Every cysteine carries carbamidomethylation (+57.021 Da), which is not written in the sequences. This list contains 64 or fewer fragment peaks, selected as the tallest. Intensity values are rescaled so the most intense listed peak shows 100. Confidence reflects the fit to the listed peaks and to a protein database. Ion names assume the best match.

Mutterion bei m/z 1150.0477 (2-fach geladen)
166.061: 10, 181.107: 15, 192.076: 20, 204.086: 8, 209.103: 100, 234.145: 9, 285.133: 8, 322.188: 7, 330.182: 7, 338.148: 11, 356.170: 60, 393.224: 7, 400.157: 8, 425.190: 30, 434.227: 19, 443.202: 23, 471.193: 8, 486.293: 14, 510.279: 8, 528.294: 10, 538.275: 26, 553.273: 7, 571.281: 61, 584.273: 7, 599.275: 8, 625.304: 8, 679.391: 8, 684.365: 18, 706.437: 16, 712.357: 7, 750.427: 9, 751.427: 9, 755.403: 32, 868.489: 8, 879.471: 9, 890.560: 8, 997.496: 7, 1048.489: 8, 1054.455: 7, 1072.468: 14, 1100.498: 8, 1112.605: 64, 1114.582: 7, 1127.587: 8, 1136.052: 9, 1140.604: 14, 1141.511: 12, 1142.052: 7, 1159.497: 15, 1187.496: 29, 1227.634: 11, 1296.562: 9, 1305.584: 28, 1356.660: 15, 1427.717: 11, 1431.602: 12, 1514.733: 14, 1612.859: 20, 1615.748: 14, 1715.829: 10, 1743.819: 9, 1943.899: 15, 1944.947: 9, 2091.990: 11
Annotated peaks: 181.11 a2, 209.10 b2, 234.15 y2, 285.13 internal HF, 322.19 internal AIH, 338.15 internal HAE, 356.17 b3, 393.22 internal AIHA, 425.19 b4-H2O, 434.23 y4, 443.20 b4, 538.28 b5-H2O, 553.27 y5-H2O, 571.28 y5, 679.39 internal PFIAIH, 684.37 y6, 755.40 y7, 868.49 y8, 1054.46 b10-H2O, 1072.47 b10, 1112.61 y10, 1159.50 a11, 1187.50 b11, 1227.63 y11, 1356.66 y12, 1427.72 y13, 1431.60 b13, 1514.73 y14, 1615.75 b15, 1743.82 y16
Peptide call: AHFSIS[Formyl]NSAEDPFIAIHAESK (prob. 50%); AHFSISNS[Formyl]AEDPFIAIHAESK (prob. 35%)
Localization is not certain.
Measured neutral mass: 2298.081 Da

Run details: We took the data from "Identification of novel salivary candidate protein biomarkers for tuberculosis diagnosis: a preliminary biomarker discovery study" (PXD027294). The sample was taken from Homo sapiens. The sample: material: saliva. Peptides were produced with trypsin as the protease. The peptide ions were fragmented by HCD; the mass spectrometer was Q Exactive.